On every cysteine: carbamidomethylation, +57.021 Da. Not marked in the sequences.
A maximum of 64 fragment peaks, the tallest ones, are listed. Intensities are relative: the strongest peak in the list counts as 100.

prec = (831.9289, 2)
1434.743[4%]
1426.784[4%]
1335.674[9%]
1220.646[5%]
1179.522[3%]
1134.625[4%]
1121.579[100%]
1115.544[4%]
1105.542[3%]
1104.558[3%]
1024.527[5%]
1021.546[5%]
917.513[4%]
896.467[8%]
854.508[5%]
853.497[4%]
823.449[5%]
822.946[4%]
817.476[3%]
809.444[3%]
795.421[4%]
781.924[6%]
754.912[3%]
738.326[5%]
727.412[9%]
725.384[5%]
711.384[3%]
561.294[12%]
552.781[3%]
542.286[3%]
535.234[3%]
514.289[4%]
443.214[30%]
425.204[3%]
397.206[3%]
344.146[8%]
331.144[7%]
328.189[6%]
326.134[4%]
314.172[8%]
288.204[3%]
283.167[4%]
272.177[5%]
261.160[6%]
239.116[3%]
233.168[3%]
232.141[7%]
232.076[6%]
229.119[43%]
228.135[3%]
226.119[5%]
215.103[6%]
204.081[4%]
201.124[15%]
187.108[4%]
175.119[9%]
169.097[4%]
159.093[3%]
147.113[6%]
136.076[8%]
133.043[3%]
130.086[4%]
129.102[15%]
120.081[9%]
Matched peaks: 175.119 is y1 +R, 288.204 is y2 +L, 795.421 is y6, 896.467 is y7 +T, 1024.527 is y8 +Q, 1121.579 is y9 +P, 561.294 is y9(2+), 1220.646 is y10 +V, 1335.674 is y11 +D, 1434.743 is y12 +V, 229.119 is b2 +VE, 328.189 is b3 +V, 443.214 is b4 +D, 542.286 is b5 +V, 1104.558 is y9-NH3, 552.781 is y9-NH3(2+), 425.204 is b4-H2O, 201.124 is a2, 514.289 is a5, 187.108 is internal VD-CO, 215.103 is internal VD, 226.119 is internal PQ, 261.160 is internal FI, 314.172 is internal VDV, 326.134 is internal EVD-H2O, 344.146 is internal EVD, 120.081 is imm(F), 133.043 is imm(C(cam))
Peptide candidates:
1. VEVDVPQTCSFILR [99%]
Modified residues: only the fixed ones | Mass error: -0.9 ppm | Intensity explained: 66% | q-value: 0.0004 | From protein: Vitellogenin domain-containing protein (pum2, A0A8C4GTF6) | Position in protein: 60-73 | Stretches of unproven order: V1-E2, C9-I12

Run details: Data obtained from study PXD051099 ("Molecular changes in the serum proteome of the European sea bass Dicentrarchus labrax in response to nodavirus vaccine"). The origin of the sample is Dicentrarchus labrax. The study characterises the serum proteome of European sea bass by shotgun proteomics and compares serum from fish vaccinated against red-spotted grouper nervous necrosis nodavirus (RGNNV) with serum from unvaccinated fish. Conditions of this sample: material: blood serum. The digest was prepared with trypsin. Mass spectrometer: Orbitrap Exploris 480.